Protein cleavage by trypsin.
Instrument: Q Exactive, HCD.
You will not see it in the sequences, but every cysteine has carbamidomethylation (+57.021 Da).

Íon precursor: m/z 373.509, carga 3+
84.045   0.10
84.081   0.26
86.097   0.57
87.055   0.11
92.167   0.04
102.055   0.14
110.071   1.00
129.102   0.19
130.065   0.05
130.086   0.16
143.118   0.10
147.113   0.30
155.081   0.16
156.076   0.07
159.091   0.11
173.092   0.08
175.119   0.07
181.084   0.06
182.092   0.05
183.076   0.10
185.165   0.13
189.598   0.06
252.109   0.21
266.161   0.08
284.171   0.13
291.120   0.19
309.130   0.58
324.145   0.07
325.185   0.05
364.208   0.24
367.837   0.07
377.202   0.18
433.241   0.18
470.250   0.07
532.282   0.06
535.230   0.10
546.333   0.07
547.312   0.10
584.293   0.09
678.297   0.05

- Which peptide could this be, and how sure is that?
  HNGPENWHK
P(correct): 99%

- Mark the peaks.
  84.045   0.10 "immonium E-H2O"
84.081   0.26 "immonium K-NH3"
86.097   0.57 "?"
87.055   0.11 "immonium N"
92.167   0.04 "?"
102.055   0.14 "immonium E"
110.071   1.00 "immonium H"
129.102   0.19 "y1-H2O+"
130.065   0.05 "?"
130.086   0.16 "y1-NH3+"
143.118   0.10 "?"
147.113   0.30 "y1+"
155.081   0.16 "internal GP"
156.076   0.07 "?"
159.091   0.11 "immonium W"
173.092   0.08 "?"
175.119   0.07 "?"
181.084   0.06 "?"
182.092   0.05 "?"
183.076   0.10 "?"
185.165   0.13 "?"
189.598   0.06 "?"
252.109   0.21 "b2+"
266.161   0.08 "y2-H2O+"
284.171   0.13 "y2+"
291.120   0.19 "b3-H2O+"
309.130   0.58 "b3+"
324.145   0.07 "internal WH"
325.185   0.05 "?"
364.208   0.24 "?"
367.837   0.07 "p-NH3+++"
377.202   0.18 "?"
433.241   0.18 "?"
470.250   0.07 "y3+"
532.282   0.06 "?"
535.230   0.10 "b5+"
546.333   0.07 "?"
547.312   0.10 "?"
584.293   0.09 "y4+"
678.297   0.05 "?"

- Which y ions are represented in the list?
  y1, y2, y3 and y4.

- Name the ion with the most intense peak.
  m/z 110.071 corresponds to immonium H, i.e. the immonium ion of histidine.

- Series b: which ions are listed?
  b2, b3 and b5.